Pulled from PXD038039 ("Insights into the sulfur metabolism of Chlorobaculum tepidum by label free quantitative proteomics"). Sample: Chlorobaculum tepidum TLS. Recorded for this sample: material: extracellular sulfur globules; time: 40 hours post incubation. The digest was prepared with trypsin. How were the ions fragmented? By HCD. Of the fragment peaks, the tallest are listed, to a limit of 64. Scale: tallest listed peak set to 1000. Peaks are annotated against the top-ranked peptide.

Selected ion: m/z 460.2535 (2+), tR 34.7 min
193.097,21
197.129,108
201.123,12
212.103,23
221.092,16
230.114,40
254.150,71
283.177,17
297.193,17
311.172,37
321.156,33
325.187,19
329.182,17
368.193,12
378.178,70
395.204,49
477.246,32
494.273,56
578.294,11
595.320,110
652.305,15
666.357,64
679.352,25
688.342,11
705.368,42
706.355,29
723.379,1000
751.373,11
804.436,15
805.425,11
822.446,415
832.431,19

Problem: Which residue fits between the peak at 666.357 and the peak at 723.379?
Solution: It works out to 57.022, which fits glycine (G) (residue mass 57.021).

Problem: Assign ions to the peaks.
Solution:
m/z 395.204: y3 +GYR
m/z 494.273: y4 +V
m/z 595.320: y5 +T
m/z 666.357: y6 +A
m/z 723.379: y7 +G
m/z 822.446: y8 +V
m/z 197.129: b2 +PV
m/z 254.150: b3 +G
m/z 325.187: b4 +A
m/z 321.156: y2-NH3
m/z 378.178: y3-NH3
m/z 477.246: y4-NH3
m/z 578.294: y5-NH3
m/z 705.368: y7-H2O
m/z 706.355: y7-NH3
m/z 804.436: y8-H2O
m/z 805.425: y8-NH3
m/z 297.193: a4
m/z 193.097: GY-CO internal
m/z 201.123: TV internal
m/z 212.103: GAT-H2O internal
m/z 221.092: GY internal
m/z 230.114: GAT internal
m/z 329.182: VGAT internal

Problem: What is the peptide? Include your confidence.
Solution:
- PVGATVGYR, 99%

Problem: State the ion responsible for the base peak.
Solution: At m/z 723.379 the ion is y7, which denotes the last 7 residues (GATVGYR), charge 1+.

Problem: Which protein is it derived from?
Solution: Transcription termination/antitermination protein NusA (nusA, Q8KFT2), residues 291 to 299.

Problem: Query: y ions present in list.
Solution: y3, y4, y5, y6, y7 and y8.

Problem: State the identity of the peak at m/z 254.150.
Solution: For m/z 254.150, the assignment is b3: the first 3 residues (PVG), charge 1+.